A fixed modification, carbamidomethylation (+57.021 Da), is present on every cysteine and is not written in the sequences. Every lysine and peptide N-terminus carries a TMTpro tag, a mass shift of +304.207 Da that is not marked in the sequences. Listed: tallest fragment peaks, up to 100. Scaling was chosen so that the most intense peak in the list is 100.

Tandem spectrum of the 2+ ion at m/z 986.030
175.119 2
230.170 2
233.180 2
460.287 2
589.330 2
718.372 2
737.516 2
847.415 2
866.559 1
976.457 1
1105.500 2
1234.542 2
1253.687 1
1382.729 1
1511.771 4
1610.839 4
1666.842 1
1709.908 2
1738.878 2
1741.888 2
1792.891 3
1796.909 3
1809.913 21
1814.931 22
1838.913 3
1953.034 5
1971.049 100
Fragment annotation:
| m/z | ion |
|---|---|
| 175.119 | y1 |
| 460.287 | y4 |
| 589.330 | y5 |
| 718.372 | y6 |
| 737.516 | b1 |
| 847.415 | y7 |
| 866.559 | b2 |
| 976.457 | y8 |
| 1105.500 | y9 |
| 1234.542 | y10 |
| 1253.687 | b5 |
| 1382.729 | b6 |
| 1511.771 | b7 |
| 1610.839 | b8 |
| 1709.908 | b9 |
| 1971.049 | p |
Top candidate: KEEEEEEVVSR (confident, 99%)
Modifications: only the fixed ones | Calculated monoisotopic mass: 1970.0453 Da | Explained intensity: 67% | Bonds covered: 10 of 10 | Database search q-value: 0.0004 | Protein's organism: Python bivittatus

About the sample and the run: Organism: Python bivittatus. Sample conditions: material: heart ventricle tissue; mixed: pooled feeding timepoints (TMT multiplex). The protease here was trypsin. For these measurements the instrument was Q Exactive HF-X. Note that fragments of known charge are reported as if singly charged.